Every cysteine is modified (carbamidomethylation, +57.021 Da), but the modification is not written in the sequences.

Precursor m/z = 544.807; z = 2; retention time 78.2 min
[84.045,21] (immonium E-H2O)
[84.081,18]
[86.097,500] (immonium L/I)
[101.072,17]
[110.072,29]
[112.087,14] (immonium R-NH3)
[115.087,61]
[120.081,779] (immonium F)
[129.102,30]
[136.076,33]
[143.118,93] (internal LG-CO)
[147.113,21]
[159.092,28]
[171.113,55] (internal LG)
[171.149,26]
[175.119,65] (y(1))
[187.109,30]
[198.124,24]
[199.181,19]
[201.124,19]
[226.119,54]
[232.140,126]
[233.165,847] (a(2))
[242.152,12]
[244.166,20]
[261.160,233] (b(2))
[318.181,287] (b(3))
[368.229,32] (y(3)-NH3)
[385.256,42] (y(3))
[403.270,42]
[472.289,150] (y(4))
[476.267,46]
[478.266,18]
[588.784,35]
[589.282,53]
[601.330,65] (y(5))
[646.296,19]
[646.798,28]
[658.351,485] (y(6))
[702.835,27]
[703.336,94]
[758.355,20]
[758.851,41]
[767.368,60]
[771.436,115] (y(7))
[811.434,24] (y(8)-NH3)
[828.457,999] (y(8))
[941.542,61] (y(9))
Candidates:
  FLGLGESPLR (99%)
Chemical formula: C50H81N13O14; Theoretical neutral mass: 1087.6026 Da; Intensity explained: 82%; Bond coverage: 8 of 9

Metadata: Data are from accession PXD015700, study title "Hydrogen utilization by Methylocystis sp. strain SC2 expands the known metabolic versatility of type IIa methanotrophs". Organism of origin: Methylocystis hydrogenophila. The sample: strain: SC2; material: cells. The peptides come from proteins digested with trypsin. Acquired on Q Exactive.